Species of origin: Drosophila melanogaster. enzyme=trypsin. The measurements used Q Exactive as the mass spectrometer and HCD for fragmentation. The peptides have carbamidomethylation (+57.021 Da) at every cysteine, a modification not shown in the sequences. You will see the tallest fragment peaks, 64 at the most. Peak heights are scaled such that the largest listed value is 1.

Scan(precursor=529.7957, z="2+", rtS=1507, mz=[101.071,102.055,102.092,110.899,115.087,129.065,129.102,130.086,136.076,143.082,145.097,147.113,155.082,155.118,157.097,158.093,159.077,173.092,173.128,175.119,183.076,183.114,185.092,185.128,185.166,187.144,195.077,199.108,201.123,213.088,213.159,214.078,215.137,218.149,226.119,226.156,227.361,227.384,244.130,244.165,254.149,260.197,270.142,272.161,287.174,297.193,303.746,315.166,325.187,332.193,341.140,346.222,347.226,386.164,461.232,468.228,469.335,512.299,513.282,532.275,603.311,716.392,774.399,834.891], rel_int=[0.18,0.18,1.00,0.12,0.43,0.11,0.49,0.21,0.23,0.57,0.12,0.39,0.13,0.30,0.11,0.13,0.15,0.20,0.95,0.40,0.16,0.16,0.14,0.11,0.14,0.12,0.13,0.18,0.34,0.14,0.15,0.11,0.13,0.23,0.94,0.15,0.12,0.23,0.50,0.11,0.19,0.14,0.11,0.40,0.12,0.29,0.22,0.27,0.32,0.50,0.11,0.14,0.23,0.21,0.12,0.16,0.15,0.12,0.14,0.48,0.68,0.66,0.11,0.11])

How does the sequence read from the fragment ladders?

The neutral mass of the precursor (m/z 529.7957, 2+) is 1057.577 Da.

The y series is read from the C-terminus and starts from water plus a proton (19.018):
y1 147.113: +128.095 = K
y2 218.149: +71.036 = A
y3 332.193: +114.044 = N
y4 461.232: +129.039 = E
y5 532.275: +71.043 = A
y6 603.311: +71.036 = A
y7 716.392: +113.081 = L/I
Delta mass, final y ion to intact peptide (MH+): 342.19 = perhaps R + W (order unknown)

b ions: N-terminus first, starting mass one proton (1.007):
b2 143.082: +142.075 = maybe A + A
b3 244.130: +101.048 = T

Given the precursor mass, the b ion at 244.130 and the y ion at 716.392 break bonds that are 99.07 apart: V

So far the sequence reads <gap 142.075>TVLAAENAK, with masses in place of the unread parts. Mass does not tell L from I, so L stands for either.

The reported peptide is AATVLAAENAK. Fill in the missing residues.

142.075 = AA (calculated 142.074)
Total: 1057.577 Da calculated, 1057.577 Da from the precursor.

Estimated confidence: secure, 99%
Fragment assignments: 147.113 is y1, 218.149 is y2, 332.193 is y3, 461.232 is y4, 532.275 is y5, 603.311 is y6, 716.392 is y7, 143.082 is b2, 244.130 is b3, 129.102 is y1-H2O, 130.086 is y1-NH3, 201.123 is y2-NH3, 315.166 is y3-NH3, 226.119 is b3-H2O, 325.187 is b4-H2O, 115.087 is a2, 254.149 is internal ATV-H2O, 272.161 is internal ATV, 386.164 is internal AAEN, 102.055 is immonium E